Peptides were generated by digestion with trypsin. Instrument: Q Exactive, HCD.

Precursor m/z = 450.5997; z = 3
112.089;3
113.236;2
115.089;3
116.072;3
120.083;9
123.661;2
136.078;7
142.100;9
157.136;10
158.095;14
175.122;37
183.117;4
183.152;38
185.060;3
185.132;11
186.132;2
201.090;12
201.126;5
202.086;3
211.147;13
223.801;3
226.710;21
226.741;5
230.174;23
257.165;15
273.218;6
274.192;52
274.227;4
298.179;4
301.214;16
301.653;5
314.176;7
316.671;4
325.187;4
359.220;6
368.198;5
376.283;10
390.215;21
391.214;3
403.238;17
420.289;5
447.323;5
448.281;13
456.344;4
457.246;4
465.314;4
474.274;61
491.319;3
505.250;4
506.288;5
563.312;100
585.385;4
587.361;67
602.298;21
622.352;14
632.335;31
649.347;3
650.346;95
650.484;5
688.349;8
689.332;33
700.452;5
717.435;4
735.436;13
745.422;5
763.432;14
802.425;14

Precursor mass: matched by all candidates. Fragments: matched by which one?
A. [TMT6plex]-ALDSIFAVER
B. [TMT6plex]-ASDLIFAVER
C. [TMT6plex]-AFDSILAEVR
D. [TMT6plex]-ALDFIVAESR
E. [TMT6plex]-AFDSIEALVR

The answer is [TMT6plex]-AFDSILAEVR, option C.

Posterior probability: 0.99
What each peak is: 112.09 -> R-17 immonium | 120.08 -> F immonium | 157.14 -> internal LA-28 | 158.10 -> y1-17 | 175.12 -> y1 | 183.12 -> internal SI-18 | 185.13 -> internal LA | 186.13 -> internal LA M+1 | 201.09 -> internal AE | 201.13 -> internal SI | 230.17 -> cleaved tag | 257.17 -> y2-17 | 273.22 -> a1 | 274.19 -> y2 | 301.21 -> b1 | 314.18 -> internal LAE | 403.24 -> y3 | 420.29 -> a2 | 448.28 -> b2 | 457.25 -> y4-17 | 474.27 -> y4 | 563.31 -> b3 | 587.36 -> y5 | 622.35 -> a4 | 632.34 -> b4-18 | 650.35 -> b4 | 700.45 -> y6 | 735.44 -> a5 | 745.42 -> b5-18 | 763.43 -> b5